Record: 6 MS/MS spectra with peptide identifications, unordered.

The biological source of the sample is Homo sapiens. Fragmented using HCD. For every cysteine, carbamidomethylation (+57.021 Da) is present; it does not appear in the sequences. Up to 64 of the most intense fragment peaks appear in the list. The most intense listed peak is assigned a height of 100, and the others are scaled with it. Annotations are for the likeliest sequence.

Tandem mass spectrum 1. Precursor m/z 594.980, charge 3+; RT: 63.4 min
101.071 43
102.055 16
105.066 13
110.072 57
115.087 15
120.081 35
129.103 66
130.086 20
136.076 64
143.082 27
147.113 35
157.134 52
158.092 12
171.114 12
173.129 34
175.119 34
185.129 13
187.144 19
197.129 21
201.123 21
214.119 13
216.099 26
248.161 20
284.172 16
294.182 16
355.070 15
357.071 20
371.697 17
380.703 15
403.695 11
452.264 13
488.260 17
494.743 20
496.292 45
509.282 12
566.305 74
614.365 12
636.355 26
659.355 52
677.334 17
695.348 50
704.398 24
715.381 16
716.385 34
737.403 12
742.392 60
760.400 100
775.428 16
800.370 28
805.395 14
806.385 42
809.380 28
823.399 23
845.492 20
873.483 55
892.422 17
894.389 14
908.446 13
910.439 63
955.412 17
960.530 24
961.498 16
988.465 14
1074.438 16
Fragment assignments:
  147.11 y1
  284.17 y2
  452.26 y4
  509.28 y5
  566.31 y6
  695.35 y7
  823.40 y8
  910.44 y9
  496.29 b4
  659.36 b5
  760.40 b6
  380.70 b6 2+
  873.48 b7
  129.10 y1-H2O
  130.09 y1-NH3
  677.33 y7-H2O
  805.40 y8-H2O
  806.39 y8-NH3
  403.70 y8-NH3 2+
  892.42 y9-H2O
  175.12 b3-H2O 2+
  742.39 b6-H2O
  371.70 b6-H2O 2+
  845.49 a7
  173.13 LS-CO internal
  201.12 LS internal
  216.10 SQ internal
  101.07 Imm-Q
  102.06 Imm-E
  110.07 Imm-H
  136.08 Imm-Y
What it could be:
1. RLPEYTLSQEGGPAHK [99%]

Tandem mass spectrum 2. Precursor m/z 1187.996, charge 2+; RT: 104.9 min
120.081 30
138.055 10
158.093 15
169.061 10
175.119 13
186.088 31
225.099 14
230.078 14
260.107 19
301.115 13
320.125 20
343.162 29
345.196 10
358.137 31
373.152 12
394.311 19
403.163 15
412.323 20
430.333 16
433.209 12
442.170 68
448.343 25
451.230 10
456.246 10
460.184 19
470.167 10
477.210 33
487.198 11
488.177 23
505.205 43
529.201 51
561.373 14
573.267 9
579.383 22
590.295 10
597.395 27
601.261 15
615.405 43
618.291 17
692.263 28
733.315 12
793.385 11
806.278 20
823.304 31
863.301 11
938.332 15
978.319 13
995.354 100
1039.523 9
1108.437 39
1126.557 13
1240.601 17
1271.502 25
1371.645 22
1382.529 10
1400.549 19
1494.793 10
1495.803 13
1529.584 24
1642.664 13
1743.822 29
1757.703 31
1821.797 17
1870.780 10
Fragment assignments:
  442.17 y4
  529.20 y5
  692.26 y6
  823.30 y7
  938.33 y8
  995.35 y9
  1108.44 y10
  1271.50 y11
  1400.55 y12
  1529.58 y13
  1642.66 y14
  1757.70 y15
  1870.78 y16
  186.09 b2
  301.12 b3
  358.14 b4
  505.21 b5
  618.29 b6
  733.32 b7
  806.28 y7-NH3
  978.32 y9-NH3
  1382.53 y12-H2O
  169.06 b2-NH3
  487.20 b5-H2O
  488.18 b5-NH3
  601.26 b6-NH3
  158.09 a2
  477.21 a5
  590.30 a6
  225.10 SH internal
  320.13 DGF internal
  433.21 DGFI internal
  120.08 Imm-F
What it could be:
1. NADGFIDLEEYIGDMYSHDGN [99%]

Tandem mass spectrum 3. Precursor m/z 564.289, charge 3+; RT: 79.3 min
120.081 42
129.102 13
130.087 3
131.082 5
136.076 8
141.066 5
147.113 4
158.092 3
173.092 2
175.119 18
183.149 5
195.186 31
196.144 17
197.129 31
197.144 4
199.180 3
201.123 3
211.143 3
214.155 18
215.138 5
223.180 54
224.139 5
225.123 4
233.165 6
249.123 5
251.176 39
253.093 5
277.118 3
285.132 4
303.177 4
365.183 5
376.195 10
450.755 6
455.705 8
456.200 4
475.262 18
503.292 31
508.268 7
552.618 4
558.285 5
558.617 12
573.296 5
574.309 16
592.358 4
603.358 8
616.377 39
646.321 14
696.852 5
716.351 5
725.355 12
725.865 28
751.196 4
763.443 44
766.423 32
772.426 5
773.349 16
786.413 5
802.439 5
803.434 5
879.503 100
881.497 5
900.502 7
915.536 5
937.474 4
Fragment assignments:
  175.12 y1
  303.18 y2
  503.29 y4
  616.38 y5
  763.44 y6
  900.50 y7
  450.76 y7 2+
  508.27 y8 2+
  646.32 y10 2+
  696.85 y11 2+
  725.36 y12 2+
  158.09 y1-NH3
  716.35 y12-H2O 2+
  224.14 b2-H2O
  225.12 b2-NH3
  773.35 b7-H2O
  455.71 b8-H2O 2+
  456.20 b8-NH3 2+
  214.16 a2
  558.29 prec-H2O 3+
  558.62 prec-NH3 3+
  120.08 Imm-F
What it could be:
1. QLGTFEDHFLSLQR [99%]

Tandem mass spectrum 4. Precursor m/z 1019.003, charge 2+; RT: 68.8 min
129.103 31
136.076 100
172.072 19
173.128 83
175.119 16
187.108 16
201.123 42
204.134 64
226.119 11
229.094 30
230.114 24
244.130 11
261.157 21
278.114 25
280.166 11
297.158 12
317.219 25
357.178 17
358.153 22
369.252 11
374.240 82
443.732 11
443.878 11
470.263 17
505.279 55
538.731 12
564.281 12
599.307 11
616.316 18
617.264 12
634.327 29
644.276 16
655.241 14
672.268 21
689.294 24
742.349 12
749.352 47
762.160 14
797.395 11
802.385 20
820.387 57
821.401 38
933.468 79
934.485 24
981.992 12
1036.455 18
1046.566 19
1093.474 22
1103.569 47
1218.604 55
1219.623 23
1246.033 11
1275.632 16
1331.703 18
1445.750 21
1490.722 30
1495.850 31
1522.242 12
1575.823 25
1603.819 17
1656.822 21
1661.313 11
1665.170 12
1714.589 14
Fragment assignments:
  204.13 y2
  317.22 y3
  374.24 y4
  505.28 y5
  634.33 y6
  749.35 y7
  820.39 y8
  933.47 y9
  1046.57 y10
  1103.57 y11
  1218.60 y12
  1331.70 y13
  1445.75 y14
  201.12 b2
  129.10 y1-H2O
  187.11 y2-NH3
  616.32 y6-H2O
  689.29 b6-NH3
  802.39 b7-NH3
  173.13 a2
  229.09 NN internal
  278.11 YN internal
  136.08 Imm-Y
What it could be:
1. SLYNNNLN[+0.9840]GILADEMGLGK [99%]

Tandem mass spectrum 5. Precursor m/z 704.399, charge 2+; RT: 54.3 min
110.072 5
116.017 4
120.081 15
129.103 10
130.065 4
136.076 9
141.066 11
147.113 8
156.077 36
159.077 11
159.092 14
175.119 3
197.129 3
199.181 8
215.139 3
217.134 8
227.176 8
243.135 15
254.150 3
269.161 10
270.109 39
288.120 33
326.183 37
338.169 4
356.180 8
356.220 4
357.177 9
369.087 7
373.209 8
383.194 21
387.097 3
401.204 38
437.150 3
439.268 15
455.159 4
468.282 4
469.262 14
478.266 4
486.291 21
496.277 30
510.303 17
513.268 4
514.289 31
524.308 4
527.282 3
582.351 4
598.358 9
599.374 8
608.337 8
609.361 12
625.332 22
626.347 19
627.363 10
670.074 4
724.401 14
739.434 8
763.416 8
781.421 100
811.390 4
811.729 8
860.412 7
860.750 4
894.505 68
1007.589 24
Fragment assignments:
  156.08 y1
  269.16 y2
  326.18 y3
  439.27 y4
  510.30 y5
  625.33 y6
  724.40 y7
  781.42 y8
  894.51 y9
  1007.59 y10
  159.08 b2
  288.12 b3
  401.20 b4
  514.29 b5
  763.42 y8-H2O
  141.07 b2-H2O
  270.11 b3-H2O
  383.19 b4-H2O
  496.28 b5-H2O
  609.36 b6-H2O
  373.21 a4
  486.29 a5
  199.18 LL-CO internal
  215.14 EL-CO internal
  227.18 LL internal
  243.14 EL internal
  356.22 ELL internal
  357.18 DALG internal
  110.07 Imm-H
What it could be:
1. GTELLLGVDALGLH [99%]

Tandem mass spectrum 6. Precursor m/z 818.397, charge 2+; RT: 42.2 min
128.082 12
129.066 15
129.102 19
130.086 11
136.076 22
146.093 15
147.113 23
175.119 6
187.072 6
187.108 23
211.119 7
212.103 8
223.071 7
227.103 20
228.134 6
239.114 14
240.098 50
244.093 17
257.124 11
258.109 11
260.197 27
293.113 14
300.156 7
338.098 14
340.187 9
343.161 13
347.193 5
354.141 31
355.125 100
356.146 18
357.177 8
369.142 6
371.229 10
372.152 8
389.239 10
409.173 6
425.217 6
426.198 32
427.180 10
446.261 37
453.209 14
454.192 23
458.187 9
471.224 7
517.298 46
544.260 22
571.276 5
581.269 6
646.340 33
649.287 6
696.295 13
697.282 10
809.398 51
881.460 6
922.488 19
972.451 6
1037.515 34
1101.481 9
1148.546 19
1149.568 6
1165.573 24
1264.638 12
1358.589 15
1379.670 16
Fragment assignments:
  147.11 y1
  260.20 y2
  389.24 y3
  446.26 y4
  517.30 y5
  646.34 y6
  809.40 y7
  922.49 y8
  1037.52 y9
  1165.57 y10
  1264.64 y11
  1379.67 y12
  257.12 b2
  372.15 b3
  471.22 b4
  129.10 y1-H2O
  130.09 y1-NH3
  371.23 y3-H2O
  1148.55 y10-NH3
  239.11 b2-H2O
  240.10 b2-NH3
  354.14 b3-H2O
  355.13 b3-NH3
  453.21 b4-H2O
  454.19 b4-NH3
  581.27 b5-H2O
  696.30 b6-H2O
  697.28 b6-NH3
  972.45 b8-H2O
  1101.48 b9-H2O
  1358.59 b12-H2O
  129.07 AG internal
  187.07 GE internal
  228.13 VQ internal
  244.09 QD internal
  258.11 EAG internal
  293.11 YE internal
  300.16 GEL internal
  343.16 QDV internal
  357.18 QDL internal
  458.19 DVQD internal
  136.08 Imm-Y
What it could be:
1. QQDVQDLYEAGELK [99%]